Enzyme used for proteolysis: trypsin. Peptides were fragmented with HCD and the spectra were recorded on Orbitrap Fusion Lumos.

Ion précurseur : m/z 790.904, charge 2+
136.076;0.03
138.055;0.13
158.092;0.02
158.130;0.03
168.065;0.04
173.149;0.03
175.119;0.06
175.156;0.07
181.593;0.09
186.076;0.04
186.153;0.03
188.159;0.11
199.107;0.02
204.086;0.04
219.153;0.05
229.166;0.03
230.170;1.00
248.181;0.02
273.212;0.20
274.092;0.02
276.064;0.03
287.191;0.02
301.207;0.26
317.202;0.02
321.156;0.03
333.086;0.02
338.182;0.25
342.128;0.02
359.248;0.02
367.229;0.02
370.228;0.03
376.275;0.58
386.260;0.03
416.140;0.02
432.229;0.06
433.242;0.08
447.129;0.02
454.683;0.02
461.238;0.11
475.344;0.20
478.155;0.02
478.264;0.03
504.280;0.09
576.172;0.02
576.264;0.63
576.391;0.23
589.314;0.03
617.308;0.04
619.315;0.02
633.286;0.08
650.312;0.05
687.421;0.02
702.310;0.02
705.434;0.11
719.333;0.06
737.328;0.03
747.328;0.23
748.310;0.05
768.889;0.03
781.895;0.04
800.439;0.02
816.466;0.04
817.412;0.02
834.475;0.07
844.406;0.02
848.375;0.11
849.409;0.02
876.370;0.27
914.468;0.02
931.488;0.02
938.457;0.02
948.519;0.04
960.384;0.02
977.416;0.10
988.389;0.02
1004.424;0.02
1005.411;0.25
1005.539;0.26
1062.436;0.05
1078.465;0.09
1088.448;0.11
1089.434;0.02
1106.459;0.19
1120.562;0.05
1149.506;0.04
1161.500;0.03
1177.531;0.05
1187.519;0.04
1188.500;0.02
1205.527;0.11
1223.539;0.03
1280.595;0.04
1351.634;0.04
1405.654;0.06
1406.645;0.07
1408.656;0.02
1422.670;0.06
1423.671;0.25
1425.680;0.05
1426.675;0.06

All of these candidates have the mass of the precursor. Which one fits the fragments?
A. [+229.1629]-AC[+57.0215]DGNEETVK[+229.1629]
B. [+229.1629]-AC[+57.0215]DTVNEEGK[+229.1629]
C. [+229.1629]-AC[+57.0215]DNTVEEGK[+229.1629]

The answer is [+229.1629]-AC[+57.0215]DGNEETVK[+229.1629], option A.

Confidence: 0.99
Labelled peaks: 230.170 = intact tag | 273.212 = a1 | 276.064 = internal-C[+57.0215]D | 301.207 = b1 | 333.086 = internal-C[+57.0215]DG | 359.248 = y1-NH3 | 376.275 = y1 | 416.140 = internal-DGNE | 433.242 = a2 | 447.129 = internal-C[+57.0215]DGN | 461.238 = b2 | 475.344 = y2 | 576.264 = b3 | 576.391 = y3 | 633.286 = b4 | 687.421 = y4-H2O | 705.434 = y4 | 719.333 = a5 | 747.328 = b5 | 781.895 = precursor-H2O 2+ | 816.466 = y5-H2O | 834.475 = y5 | 848.375 = a6 | 876.370 = b6 | 931.488 = y6-NH3 | 948.519 = y6 | 977.416 = a7 | 988.389 = b7-NH3 | 1005.411 = b7 | 1005.539 = y7 | 1078.465 = a8 | 1088.448 = b8-H2O | 1089.434 = b8-NH3 | 1106.459 = b8 | 1120.562 = y8 | 1177.531 = a9 | 1187.519 = b9-H2O | 1188.500 = b9-NH3 | 1205.527 = b9 | 1280.595 = y9